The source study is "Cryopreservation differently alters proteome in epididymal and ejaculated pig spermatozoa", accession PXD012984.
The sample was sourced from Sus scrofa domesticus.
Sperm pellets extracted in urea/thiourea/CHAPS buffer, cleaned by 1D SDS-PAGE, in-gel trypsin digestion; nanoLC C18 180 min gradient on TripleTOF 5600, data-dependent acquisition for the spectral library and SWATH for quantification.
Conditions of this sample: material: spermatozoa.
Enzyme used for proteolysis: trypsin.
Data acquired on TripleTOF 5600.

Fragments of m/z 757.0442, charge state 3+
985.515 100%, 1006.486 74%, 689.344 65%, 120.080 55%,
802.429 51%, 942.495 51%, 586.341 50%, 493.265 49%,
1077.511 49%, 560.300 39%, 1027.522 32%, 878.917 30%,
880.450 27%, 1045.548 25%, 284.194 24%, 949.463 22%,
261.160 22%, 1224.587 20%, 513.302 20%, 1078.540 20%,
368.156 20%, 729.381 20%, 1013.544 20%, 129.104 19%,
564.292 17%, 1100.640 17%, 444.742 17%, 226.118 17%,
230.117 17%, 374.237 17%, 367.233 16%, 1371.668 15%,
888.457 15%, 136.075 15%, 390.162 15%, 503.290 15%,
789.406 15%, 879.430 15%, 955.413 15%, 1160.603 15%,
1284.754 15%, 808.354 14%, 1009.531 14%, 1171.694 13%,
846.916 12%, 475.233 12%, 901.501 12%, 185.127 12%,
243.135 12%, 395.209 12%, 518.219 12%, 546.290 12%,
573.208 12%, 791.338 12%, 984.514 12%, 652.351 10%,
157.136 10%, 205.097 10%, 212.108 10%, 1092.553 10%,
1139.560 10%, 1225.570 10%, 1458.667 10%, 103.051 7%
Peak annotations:
imm(F) 120.08
a2 157.14
b2 185.13
int. QP 226.12
y4-H2O^2+ 243.14
y2 261.16
b3 284.19
b4-H2O 367.23
y3 374.24
y8^2+ 475.23
y4 503.29
b5 513.30
y5 560.30
y6 689.34
y7 802.43
y16-CH4SO^2+ 846.92
y16^2+ 878.92
b9-H2O 880.45
y8 949.46
y9 1006.49
b10-H2O 1027.52
b10 1045.55
y10 1077.51
y20^2+ 1078.54
y11 1224.59
y12 1371.67
y13 1458.67
Suggested sequence: LAVTQPNSSFFAGM[Oxidation]LEGELNK (high, 99%)
Calculated mass: 2268.1096 Da | Matched intensity: 50% | Precursor neutral mass: 2268.111 Da